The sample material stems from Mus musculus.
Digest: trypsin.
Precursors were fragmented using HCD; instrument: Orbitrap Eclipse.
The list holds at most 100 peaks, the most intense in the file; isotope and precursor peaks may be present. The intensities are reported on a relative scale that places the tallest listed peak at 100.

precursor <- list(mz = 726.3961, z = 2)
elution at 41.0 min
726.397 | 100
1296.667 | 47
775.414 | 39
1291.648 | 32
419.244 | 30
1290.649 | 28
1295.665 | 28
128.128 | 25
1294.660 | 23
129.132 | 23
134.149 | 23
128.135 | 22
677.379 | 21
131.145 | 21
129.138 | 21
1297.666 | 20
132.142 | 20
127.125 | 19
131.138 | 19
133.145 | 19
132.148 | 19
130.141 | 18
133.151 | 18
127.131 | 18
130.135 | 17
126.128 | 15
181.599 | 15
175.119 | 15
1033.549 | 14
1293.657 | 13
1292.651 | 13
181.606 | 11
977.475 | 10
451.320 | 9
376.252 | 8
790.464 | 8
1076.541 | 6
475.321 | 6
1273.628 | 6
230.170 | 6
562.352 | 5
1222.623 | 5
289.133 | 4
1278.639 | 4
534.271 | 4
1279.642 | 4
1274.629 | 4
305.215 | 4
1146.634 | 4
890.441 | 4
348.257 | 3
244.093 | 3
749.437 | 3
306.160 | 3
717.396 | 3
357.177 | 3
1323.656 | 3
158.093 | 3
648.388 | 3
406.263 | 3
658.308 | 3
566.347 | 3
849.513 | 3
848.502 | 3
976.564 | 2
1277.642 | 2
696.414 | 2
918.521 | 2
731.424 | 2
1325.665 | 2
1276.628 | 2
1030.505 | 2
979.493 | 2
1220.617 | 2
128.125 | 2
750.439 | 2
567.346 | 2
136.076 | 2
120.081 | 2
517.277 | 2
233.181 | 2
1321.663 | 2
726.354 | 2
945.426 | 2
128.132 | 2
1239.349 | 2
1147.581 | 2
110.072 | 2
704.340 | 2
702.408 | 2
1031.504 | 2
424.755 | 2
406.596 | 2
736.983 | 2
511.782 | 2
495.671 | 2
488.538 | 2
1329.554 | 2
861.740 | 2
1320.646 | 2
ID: (tmtpro)-AVSDIQDLMR
Match confidence: 0.99
PTMs: a TMTpro tag on the N-terminus | Calculated mass: 1450.7775 Da | Mass error: +0.1 ppm | Intensity explained: 64% | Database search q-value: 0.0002 | Species: Mus musculus | Observed mass: 1450.778 Da | Termini: one end was not made by the enzyme | Order not shown by the fragments: none
Fragment annotation:
prec++ 726.397
y6 775.414
y3 419.244
tag reporter 128.128
tag reporter 129.132
tag reporter 134.149
tag reporter 128.135
b4 677.379
tag reporter 131.145
tag reporter 129.138
tag reporter 132.142
tag reporter 127.125
tag reporter 131.138
tag reporter 133.145
tag reporter 132.148
tag reporter 130.141
tag reporter 133.151
tag reporter 127.131
tag reporter 130.135
tag reporter 126.128
y1 175.119
b7 1033.549
y8 977.475
b1 376.252
b5 790.464
y9 1076.541
b2 475.321
b3 562.352
y2-NH3 289.133
y4 534.271
intact tag 305.215
b8 1146.634
y7 890.441
a1 348.257
y2 306.160
prec-H2O++ 717.396
DIQ internal 357.177
y1-NH3 158.093
b6 918.521
tag reporter 128.125
tag reporter 128.132